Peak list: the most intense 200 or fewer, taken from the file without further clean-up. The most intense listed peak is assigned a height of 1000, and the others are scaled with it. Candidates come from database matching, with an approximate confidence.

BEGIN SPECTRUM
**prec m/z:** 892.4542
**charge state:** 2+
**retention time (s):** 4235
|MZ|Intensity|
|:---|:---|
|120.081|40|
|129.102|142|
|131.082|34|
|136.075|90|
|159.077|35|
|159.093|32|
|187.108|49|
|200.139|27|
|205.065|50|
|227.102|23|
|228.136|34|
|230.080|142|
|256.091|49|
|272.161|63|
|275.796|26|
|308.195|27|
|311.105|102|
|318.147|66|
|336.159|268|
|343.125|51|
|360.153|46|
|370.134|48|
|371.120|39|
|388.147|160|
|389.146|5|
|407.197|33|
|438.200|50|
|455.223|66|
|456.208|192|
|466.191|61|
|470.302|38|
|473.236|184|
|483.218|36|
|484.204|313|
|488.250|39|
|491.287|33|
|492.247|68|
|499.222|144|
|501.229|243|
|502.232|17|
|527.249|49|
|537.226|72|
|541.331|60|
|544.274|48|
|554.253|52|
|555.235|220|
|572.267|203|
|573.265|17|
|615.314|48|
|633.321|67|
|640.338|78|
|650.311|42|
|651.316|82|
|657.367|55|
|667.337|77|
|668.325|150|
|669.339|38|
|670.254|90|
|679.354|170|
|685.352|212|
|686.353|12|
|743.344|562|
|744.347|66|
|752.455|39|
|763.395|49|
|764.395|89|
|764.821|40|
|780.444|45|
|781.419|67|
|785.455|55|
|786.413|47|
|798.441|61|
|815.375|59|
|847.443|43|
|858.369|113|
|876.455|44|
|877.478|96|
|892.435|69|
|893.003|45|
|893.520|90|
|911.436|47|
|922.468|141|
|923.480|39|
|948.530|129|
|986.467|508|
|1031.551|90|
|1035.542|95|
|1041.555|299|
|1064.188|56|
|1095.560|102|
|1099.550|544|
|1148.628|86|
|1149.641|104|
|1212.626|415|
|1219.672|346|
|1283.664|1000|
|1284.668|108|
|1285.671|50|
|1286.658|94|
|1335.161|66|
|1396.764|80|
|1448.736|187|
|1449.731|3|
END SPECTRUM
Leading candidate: GTDNIALLKDPFYM(ox)GL, 99%
Modified residues: oxidation on M14; Chemical formula: C81H126N18O25S; Mass error: +4.3 ppm; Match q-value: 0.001; From protein: NAD-dependent malic enzyme, mitochondrial (ME2, P23368); Position in protein: 206-221; Protein's organism: Homo sapiens
Fragment assignments:
336.159	y3
499.222	y4
743.344	y6
858.369	y7
986.467	y8
1099.550	y9
1212.626	y10
1283.664	y11
1396.764	y12
159.077	b2
388.147	b4
501.229	b5
572.267	b6
685.352	b7
798.441	b8
1041.555	b10
1448.736	b13
272.161	y3-CH4SO
318.147	y3-H2O
922.468	y8-CH4SO
1148.628	y10-CH4SO
1219.672	y11-CH4SO
256.091	b3-H2O
370.134	b4-H2O
371.120	b4-NH3
483.218	b5-H2O
484.204	b5-NH3
554.253	b6-H2O
555.235	b6-NH3
667.337	b7-H2O
668.325	b7-NH3
781.419	b8-NH3
131.082	a2
360.153	a4
473.236	a5
544.274	a6
200.139	int. NI-CO
205.065	int. M(ox)G
228.136	int. NI
311.105	int. YM(ox)
488.250	int. KDPF
120.081	imm F
136.075	imm Y
502.232	b5 M+1
686.353	b7 M+1
744.347	y6 M+1
923.480	y8-CH4SO M+1
1149.641	y10-CH4SO M+1
1284.668	y11 M+1
1285.671	y11 M+2
1449.731	b13 M+1

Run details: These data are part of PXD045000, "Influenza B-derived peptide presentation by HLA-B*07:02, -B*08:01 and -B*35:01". The sample derives from Homo sapiens. The sample: strain: C1R.B*07:02; material: B-lymphoblastoid cells; genotype: transfected with HLA-B*07:02; treatment: uninfected; extract: HLA class I peptides immunopurified with W6/32 antibody; fraction: pool 6. Protease treatment was omitted before the peptides were measured. The instrument was Q Exactive.